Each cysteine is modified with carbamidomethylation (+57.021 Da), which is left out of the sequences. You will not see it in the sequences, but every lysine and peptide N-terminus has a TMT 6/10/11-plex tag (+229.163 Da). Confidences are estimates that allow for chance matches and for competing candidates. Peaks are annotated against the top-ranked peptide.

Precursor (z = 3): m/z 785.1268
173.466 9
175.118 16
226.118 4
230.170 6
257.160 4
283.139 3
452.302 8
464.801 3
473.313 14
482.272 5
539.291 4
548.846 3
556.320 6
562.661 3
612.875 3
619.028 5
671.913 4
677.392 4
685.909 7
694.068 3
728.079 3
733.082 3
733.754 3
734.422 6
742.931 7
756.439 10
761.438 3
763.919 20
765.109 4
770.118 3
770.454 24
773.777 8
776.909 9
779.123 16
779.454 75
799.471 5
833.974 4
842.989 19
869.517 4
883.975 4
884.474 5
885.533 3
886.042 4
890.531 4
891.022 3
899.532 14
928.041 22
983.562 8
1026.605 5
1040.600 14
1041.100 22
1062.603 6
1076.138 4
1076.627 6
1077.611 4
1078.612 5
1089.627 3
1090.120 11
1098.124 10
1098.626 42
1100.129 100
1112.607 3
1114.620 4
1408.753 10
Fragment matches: 175.118 (y_1); 226.118 (internal PQ); 230.170 (tag ion); 257.160 (y_2-NH3); 283.139 (internal GPQ); 464.801 (b_4-NH3^2); 473.313 (b_4^2); 482.272 (y_4-NH3); 539.291 (y_5-NH3); 548.846 (b_6-NH3^2); 556.320 (y_5); 612.875 (b_7-NH3^2); 677.392 (b_8-NH3^2); 685.909 (b_8^2); 734.422 (b_9-NH3^2); 742.931 (b_9^2); 756.439 (y_7); 779.123 (p-H2O^3); 779.454 (p-NH3^3); 799.471 (b_10^2); 833.974 (b_11-H2O^2); 842.989 (b_11^2); 869.517 (y_8); 883.975 (y_16^2); 884.474 (y_16^2 isotope); 890.531 (b_12-H2O^2); 891.022 (b_12-NH3^2); 899.532 (b_12^2); 928.041 (b_13^2); 983.562 (y_9); 1040.600 (b_15^2); 1041.100 (b_15^2 isotope); 1090.120 (b_16^2); 1112.607 (y_10); 1408.753 (y_13)
Putative peptide: KTTRPAQENISLGPQVR
Match confidence: 0.99
Elemental formula: C96[13C]8H179N29[15N]2O30; Error: -2.4 ppm; Bond coverage: 11 of 16; Measured neutral mass: 2352.359 Da; Order taken from the database: T2-R4, P5-Q7, P14-Q15

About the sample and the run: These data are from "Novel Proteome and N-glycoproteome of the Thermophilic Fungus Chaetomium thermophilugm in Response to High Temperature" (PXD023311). This sample is of Thermochaetoides thermophila origin. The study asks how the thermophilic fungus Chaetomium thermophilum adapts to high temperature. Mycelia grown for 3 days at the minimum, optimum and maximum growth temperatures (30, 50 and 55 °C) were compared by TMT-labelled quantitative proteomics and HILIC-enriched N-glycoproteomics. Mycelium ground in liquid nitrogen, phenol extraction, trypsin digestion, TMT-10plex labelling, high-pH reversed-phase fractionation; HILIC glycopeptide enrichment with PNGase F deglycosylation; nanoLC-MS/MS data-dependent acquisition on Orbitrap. Conditions of this sample: strain: CGMCC 3.17990; material: mycelium; medium: CCM medium; time: 3 days growth; temperature: 30, 50 and 55 °C mixed in one TMT set; fraction: 12. The sample was digested using trypsin. Measured on Q Exactive Plus (HCD).